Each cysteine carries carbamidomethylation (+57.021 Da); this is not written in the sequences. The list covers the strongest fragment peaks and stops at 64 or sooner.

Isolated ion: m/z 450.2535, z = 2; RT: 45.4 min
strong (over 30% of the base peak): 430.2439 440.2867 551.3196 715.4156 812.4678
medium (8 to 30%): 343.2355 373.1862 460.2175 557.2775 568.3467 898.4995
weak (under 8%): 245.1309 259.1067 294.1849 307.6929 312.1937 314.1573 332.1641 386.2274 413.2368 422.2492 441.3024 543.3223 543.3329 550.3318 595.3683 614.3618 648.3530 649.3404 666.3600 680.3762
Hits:
  SPFQPPVK (high)
PTMs: none
Chemical formula: C43H66N10O11
Precursor error: +1.3 ppm
Bonds covered: 5 of 7
Neutral mass: 898.492 Da
Fragment ions: 245.1309 internal PF; 332.1641 b3; 343.2355 y3; 373.1862 internal PFQ; 440.2867 y4; 460.2175 b4; 551.3196 y5-NH3; 557.2775 b5; 568.3467 y5; 666.3600 internal PFQPPV; 715.4156 y6; 812.4678 y7

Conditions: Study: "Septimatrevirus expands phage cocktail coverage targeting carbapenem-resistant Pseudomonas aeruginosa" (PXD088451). For digestion, trypsin was used. For these measurements the instrument was timsTOF HT.